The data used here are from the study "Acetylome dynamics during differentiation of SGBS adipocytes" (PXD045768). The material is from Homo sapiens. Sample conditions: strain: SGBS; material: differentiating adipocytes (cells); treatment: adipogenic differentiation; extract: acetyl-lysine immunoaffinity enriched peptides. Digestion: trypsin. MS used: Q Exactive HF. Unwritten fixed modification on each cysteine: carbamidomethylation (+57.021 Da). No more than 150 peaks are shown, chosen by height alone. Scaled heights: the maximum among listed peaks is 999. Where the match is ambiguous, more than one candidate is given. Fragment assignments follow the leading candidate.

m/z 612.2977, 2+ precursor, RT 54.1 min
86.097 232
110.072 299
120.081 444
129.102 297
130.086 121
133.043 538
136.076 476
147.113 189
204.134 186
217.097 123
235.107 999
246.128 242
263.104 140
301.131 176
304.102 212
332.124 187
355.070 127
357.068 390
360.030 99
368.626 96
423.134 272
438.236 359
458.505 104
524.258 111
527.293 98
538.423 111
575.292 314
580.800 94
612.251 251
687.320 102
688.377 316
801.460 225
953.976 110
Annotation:
86.097	Imm-L/I
110.072	Imm-H
120.081	Imm-F
129.102	y1-H2O
130.086	y1-NH3
133.043	Imm-C(cam)
136.076	Imm-Y
147.113	y1
204.134	y2
235.107	a2
263.104	b2
301.131	internal HY
423.134	b3
438.236	y4
575.292	y5
688.377	y6
801.460	y7
Putative peptide: DFCIIHYAGK
Est. probability: 99%
Calculated mass: 1222.5805 Da
Mass error: +0.3 ppm
Backbone bonds with an ion: 7 of 9
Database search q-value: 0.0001
Measured neutral mass: 1222.581 Da
Cleavage: one end was not made by the enzyme